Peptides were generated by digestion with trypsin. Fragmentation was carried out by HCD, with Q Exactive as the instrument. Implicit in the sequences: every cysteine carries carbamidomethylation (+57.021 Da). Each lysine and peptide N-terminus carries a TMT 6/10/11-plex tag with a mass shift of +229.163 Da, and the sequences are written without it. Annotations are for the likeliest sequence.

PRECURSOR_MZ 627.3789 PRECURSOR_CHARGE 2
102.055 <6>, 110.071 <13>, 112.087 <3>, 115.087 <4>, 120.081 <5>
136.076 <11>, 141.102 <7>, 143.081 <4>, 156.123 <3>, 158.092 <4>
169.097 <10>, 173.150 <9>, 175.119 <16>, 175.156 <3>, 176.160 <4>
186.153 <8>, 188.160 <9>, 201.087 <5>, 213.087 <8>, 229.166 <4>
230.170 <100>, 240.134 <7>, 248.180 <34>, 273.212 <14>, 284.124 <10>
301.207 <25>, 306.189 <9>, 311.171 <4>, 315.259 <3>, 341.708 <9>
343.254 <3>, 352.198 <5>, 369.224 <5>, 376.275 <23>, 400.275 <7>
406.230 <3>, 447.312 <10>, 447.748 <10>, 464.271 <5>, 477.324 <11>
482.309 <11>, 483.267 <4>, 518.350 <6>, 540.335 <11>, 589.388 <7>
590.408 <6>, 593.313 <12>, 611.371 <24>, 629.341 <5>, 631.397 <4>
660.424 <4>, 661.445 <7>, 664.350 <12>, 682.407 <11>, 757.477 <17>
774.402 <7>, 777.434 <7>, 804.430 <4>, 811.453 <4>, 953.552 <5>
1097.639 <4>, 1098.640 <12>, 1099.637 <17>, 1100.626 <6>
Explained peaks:
376.275	y1
477.324	y2
590.408	y3
661.445	y4
953.552	y6
301.207	b1
464.271	b2
593.313	b3
664.350	b4
777.434	b5
273.212	a1
102.055	immonium E
136.076	immonium Y
230.170	intact tag
Possible sequences:
1. AYEAITK 0.99
Formula: C52[13C]8H98N10[15N]2O16 | Calculated monoisotopic mass: 1252.7433 Da | Precursor error: -0.0 ppm | Bond coverage: 6 of 6 | Stretches of unproven order: none